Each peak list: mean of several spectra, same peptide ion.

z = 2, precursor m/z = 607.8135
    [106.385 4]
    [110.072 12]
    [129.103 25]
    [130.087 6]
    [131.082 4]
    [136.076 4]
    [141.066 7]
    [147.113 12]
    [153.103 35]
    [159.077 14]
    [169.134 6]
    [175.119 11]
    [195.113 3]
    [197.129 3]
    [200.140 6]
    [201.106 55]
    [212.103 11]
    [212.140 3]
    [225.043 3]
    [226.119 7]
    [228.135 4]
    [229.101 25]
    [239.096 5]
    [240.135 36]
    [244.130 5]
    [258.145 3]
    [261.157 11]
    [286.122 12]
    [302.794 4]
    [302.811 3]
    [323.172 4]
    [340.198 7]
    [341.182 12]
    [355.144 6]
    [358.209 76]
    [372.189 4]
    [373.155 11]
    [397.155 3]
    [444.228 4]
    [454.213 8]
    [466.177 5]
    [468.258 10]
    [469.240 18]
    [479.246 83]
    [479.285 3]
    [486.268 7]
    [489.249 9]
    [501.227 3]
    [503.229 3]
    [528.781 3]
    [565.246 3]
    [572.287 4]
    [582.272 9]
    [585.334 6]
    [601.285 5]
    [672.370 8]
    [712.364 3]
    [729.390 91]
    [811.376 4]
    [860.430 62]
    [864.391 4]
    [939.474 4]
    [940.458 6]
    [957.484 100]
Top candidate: ASVPMGSVQPNK
How sure: confident
Modified residues: none
Molecular formula: C51H87N15O17S
Cleavages seen: 10 of 11
What each peak is:
- 957.484: y9
- 729.390: y7
- 479.246: y9^2
- 358.209: y3
- 860.430: y8
- 201.106: internal PM-CO
- 240.135: b3-H2O
- 129.103: y1-H2O
- 229.101: internal PM
- 469.240: y4-NH3
- 159.077: b2
- 147.113: y1
- 341.182: y3-NH3
- 286.122: internal PMG
- 212.103: internal PN
- 373.155: internal PMGS
- 261.157: y2
- 468.258: y4-H2O
- 672.370: y6
- 486.268: y4
- 226.119: internal QP
- 141.066: b2-H2O
- 340.198: y3-H2O
- 585.334: y5
- 130.087: y1-NH3
- 940.458: y9-NH3
- 169.134: internal VP-CO
- 200.140: internal VQ-CO
- 244.130: y2-NH3
- 131.082: a2
- 228.135: internal VQ
- 372.189: internal GSVQ
- 939.474: y9-H2O
- 197.129: internal VP
- 258.145: b3
- 528.781: y10^2
- 712.364: y7-NH3

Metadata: The specimen is from Escherichia coli. MS2 fragmentation method: HCD.